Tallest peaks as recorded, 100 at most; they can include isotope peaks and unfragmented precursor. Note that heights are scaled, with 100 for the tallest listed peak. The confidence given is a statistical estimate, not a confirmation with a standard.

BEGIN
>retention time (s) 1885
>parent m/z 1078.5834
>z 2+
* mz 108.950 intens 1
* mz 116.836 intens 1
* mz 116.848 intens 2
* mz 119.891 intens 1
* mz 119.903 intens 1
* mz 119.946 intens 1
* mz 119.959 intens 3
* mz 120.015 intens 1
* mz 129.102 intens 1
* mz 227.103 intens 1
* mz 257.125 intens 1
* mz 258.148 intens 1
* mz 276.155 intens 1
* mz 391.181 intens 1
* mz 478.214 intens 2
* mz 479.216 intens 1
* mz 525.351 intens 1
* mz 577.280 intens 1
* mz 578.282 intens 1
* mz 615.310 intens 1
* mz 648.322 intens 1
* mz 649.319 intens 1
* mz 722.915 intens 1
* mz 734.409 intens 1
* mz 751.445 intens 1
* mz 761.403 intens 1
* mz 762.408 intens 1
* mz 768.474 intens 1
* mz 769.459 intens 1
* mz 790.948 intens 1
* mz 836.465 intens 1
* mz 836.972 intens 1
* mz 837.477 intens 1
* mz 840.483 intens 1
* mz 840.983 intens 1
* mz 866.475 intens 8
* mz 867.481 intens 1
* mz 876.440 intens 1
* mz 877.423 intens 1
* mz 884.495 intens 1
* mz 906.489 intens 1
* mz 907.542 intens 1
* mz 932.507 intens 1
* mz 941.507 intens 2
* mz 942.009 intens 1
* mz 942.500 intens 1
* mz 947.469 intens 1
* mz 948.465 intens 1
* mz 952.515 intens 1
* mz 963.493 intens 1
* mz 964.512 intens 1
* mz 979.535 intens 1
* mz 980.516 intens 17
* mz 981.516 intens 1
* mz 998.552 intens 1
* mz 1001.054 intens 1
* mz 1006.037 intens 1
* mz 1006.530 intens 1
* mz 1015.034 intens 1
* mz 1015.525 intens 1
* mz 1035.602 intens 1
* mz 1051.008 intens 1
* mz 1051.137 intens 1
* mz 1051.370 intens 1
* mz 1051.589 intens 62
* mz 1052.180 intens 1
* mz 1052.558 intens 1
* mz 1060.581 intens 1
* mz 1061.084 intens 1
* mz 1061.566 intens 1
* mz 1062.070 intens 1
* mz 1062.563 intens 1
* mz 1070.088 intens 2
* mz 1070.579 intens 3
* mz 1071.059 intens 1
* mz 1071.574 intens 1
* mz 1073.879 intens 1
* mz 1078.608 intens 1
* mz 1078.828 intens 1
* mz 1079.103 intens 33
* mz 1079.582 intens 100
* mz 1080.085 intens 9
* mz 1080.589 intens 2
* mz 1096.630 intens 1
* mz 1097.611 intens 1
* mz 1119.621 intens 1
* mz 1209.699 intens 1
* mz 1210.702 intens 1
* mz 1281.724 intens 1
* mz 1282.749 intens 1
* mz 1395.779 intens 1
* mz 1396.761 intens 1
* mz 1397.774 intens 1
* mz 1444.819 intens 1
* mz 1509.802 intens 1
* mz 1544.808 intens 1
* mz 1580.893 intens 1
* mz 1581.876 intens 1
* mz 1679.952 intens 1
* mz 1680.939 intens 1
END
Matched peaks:
ion	m/z
b9-NH3	980.516
y4	478.214
y17-H2O++	941.507
y17-H2O++ M+1	942.009
y7	761.403
y7 M+1	762.408
y2	276.155
y5	577.280
y6	648.322
y4 M+1	479.216
y2-H2O	258.148
y5 M+1	578.282
y1-H2O	129.102
y6 M+1	649.319
y9	947.469
y3	391.181
b9-NH3 M+1	981.516
b3	257.125
y9 M+1	948.465
b11	1209.699
y8	876.440
b9-H2O	979.535
y15++	836.465
Plausible peptides:
  AANIDLDRKVLADLAVSDEK (0.90)
Modifications: none | Molecular formula: C92H158N26O33 | Explained intensity: 11% | From protein: Large ribosomal subunit protein bL20 (rplT, B2ULJ1) | Protein positions: 85-104 | Protein's organism: Akkermansia muciniphila | Precursor neutral mass: 2155.152 Da

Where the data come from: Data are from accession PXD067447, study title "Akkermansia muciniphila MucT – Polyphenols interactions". The sample was sourced from Akkermansia muciniphila ATCC BAA-835. Digestion was done with trypsin. Mass spectrometer Orbitrap Exploris 480, fragmentation HCD.